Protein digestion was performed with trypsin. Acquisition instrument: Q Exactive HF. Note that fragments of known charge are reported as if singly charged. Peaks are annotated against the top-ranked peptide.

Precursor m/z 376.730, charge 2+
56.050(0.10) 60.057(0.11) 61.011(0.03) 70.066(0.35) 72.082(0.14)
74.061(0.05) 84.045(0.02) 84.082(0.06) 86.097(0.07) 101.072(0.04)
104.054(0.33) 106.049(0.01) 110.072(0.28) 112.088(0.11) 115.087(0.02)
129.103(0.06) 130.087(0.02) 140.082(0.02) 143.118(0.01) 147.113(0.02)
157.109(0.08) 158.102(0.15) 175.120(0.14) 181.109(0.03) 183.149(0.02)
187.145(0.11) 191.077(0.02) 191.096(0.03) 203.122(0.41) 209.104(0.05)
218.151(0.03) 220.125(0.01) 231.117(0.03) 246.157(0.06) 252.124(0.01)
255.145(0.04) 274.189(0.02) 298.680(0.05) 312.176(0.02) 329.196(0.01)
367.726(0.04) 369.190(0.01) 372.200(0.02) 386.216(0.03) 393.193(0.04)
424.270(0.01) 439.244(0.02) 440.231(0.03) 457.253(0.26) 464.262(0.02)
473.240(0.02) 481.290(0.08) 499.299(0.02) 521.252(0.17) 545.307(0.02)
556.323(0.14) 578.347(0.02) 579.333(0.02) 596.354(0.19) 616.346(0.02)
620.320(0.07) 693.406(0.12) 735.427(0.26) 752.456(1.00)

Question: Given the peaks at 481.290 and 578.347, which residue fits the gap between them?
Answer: Gap 97.057: proline (P), residue mass 97.053.

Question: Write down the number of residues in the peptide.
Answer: 7 residues long.

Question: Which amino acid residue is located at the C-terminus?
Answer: Residue: arginine (R).

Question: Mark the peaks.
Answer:
ion	m/z
y1	175.120
y3	329.196
y4	386.216
y5	499.299
y6	596.354
y6++	298.680
b4	424.270
b5	481.290
b6	578.347
y1-H2O	157.109
y2-NH3	255.145
y4-NH3	369.190
y6-NH3	579.333
b5-NH3	464.262
precursor-H2O++	367.726
precursor	752.456
imm(P)	70.066
imm(L/I)	86.097
imm(R-NH3)	112.088

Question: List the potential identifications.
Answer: RPIGGPR, high, 99%